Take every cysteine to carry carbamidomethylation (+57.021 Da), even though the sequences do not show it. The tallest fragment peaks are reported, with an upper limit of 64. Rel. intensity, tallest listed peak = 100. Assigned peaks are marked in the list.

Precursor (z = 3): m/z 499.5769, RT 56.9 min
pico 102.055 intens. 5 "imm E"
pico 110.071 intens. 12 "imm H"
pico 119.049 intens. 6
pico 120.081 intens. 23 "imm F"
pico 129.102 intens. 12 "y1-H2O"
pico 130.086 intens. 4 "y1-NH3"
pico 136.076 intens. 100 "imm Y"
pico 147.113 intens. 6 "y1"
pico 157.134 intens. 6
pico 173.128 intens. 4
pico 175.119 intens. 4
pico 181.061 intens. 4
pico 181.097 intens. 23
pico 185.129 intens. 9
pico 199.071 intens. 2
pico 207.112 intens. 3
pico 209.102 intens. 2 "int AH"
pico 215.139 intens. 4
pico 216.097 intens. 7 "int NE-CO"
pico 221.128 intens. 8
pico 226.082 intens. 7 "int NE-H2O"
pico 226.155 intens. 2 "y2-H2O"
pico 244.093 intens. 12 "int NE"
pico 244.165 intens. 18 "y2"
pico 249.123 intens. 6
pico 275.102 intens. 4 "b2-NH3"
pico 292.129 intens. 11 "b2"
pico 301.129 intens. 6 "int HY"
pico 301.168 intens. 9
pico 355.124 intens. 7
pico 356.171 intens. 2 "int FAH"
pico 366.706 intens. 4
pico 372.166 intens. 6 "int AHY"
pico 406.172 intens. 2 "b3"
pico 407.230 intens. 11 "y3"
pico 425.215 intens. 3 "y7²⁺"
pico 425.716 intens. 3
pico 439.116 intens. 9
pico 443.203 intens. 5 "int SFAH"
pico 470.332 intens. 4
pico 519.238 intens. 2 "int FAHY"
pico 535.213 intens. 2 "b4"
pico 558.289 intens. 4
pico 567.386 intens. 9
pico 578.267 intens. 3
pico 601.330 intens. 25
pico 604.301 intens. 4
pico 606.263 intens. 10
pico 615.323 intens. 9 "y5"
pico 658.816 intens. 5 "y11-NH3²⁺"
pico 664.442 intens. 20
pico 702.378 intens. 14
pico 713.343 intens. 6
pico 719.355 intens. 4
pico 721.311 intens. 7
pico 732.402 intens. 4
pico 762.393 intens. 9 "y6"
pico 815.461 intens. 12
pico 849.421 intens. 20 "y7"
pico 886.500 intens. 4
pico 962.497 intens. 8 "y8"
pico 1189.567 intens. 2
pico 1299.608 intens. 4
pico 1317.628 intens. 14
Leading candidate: YQNELSFAHYPK
Est. probability: 0.99
Chemical formula: C70H97N17O20
Calculated monoisotopic mass: 1495.7096 Da
Precursor mass error: -0.5 ppm
Intensity explained: 55%
Cleavages seen: 9 of 11
Taxon: Drosophila melanogaster
Precursor neutral mass: 1495.709 Da
Stretches of unproven order: Y1-Q2, A8-H9
Further peaks fit a co-eluting peptide: LAITPLTDR [z=2] - y1 175.119; b2 185.129; y5 601.330; y6 702.378; y7 815.461; y8 886.500

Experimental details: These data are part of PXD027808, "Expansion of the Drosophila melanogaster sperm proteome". The sample material stems from Drosophila melanogaster. The peptides come from proteins digested with trypsin. MS/MS acquired on Q Exactive.